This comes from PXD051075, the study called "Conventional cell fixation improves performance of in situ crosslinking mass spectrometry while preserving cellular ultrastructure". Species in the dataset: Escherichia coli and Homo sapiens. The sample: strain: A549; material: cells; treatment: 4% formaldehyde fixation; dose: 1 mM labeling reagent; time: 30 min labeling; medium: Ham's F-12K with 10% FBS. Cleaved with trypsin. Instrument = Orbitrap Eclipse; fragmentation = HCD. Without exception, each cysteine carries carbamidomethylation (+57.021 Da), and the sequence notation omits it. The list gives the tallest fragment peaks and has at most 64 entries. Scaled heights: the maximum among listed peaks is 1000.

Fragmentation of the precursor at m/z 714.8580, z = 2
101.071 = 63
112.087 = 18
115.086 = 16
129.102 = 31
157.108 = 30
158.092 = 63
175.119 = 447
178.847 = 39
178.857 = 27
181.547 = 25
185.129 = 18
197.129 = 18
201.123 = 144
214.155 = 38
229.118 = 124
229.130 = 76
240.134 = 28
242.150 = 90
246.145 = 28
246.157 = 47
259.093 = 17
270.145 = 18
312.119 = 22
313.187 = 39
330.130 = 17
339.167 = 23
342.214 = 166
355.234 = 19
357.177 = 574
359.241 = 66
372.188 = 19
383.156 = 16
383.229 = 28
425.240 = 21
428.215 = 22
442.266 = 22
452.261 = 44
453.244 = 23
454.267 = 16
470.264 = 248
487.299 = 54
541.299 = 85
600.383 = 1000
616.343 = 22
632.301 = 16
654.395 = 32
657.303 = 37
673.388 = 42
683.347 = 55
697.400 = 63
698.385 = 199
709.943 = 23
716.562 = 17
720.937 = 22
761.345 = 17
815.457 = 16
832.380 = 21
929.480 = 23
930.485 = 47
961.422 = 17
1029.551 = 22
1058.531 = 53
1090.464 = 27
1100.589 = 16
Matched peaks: immonium Q 101.071; immonium R-NH3 112.087; y(1)-H2O 157.108; y(1)-NH3 158.092; y(1) 175.119; AAV internal 242.150; b(2) 259.093; b(3)-H2O 312.119; b(3) 330.130; y(2)-NH3 342.214; AAVD internal 357.177; y(2) 359.241; b(4)-H2O 383.156; y(3) 487.299; y(7) 929.480
Potential peptides:
#1 EEAAVDAQQQK(prop)R (90%)
Mods: propionylation on K11
Molecular formula: C58H97N19O23
Matched intensity: 35%
Backbone bonds with an ion: 6 of 11
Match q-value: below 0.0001
Measured neutral mass: 1427.701 Da